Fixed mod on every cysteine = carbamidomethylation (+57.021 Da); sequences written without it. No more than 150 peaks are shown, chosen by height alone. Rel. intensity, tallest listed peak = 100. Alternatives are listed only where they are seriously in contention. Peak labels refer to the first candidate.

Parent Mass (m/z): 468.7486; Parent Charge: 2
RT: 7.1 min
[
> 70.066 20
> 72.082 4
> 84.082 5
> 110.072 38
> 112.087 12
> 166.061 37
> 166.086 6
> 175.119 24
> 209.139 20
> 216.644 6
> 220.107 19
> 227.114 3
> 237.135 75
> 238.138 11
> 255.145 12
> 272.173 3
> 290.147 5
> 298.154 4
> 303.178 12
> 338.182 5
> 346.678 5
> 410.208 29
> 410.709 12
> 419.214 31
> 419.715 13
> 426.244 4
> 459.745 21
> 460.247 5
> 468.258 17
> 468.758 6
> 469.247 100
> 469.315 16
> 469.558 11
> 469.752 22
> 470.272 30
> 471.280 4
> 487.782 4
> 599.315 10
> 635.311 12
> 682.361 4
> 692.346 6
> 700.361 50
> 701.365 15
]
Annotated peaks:
175.12	y1
272.17	y2
599.32	y5
700.36	y6
419.21	y7++
237.14	b2
338.18	b3
255.15	y2-NH3
410.21	y7-H2O++
209.14	a2
459.75	precursor-H2O++
70.07	Imm-P
72.08	Imm-V
110.07	Imm-H
112.09	Imm-R-NH3
238.14	b2 iso1
410.71	y7-H2O++ iso1
419.72	y7++ iso1
460.25	precursor-H2O++ iso1
701.37	y6 iso1
Best match: VHTEPTPR - 99%
PTMs: none | Monoisotopic mass: 935.4825 Da | Backbone bonds with an ion: 5 of 7 | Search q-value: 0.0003 | Order not fixed by the main ion series: E4-T6

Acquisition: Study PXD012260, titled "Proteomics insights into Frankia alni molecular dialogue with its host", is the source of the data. The sample was taken from Frankia alni ACN14a. The sample: strain: ACN14a. enzyme=trypsin. The measurements were made on Q Exactive.